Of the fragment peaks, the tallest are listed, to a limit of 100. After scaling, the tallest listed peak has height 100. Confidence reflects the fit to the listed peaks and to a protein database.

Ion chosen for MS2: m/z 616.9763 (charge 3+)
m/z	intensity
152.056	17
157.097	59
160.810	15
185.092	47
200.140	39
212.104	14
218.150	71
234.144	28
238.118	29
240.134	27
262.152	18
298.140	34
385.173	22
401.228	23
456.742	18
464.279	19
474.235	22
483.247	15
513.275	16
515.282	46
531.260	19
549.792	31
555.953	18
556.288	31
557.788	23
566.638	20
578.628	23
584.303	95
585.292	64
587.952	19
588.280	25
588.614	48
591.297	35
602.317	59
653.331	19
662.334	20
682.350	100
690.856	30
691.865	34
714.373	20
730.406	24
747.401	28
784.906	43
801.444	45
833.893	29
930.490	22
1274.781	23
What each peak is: 185.09 (b2 +SP); 385.17 (b4 +AE); 584.30 (b6 +AK); 238.12 (b3-H2O); 653.33 (b7-H2O); 157.10 (a2)
Candidates, best first:
#1 SPAEAKSPAEAKS[+79.9663]PATVK 40%
#2 SPAEAKS[+79.9663]PAEAKSPATVK 15%
#3 SPAEAKSPAEAKSPAT[+79.9663]VK 5%
#4 something unlisted 40%

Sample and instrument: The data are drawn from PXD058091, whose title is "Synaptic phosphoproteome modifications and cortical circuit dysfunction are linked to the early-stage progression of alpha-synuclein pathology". Taxon: Mus musculus. Digestion of the proteins employed trypsin. These are HCD spectra acquired on Orbitrap Fusion Lumos.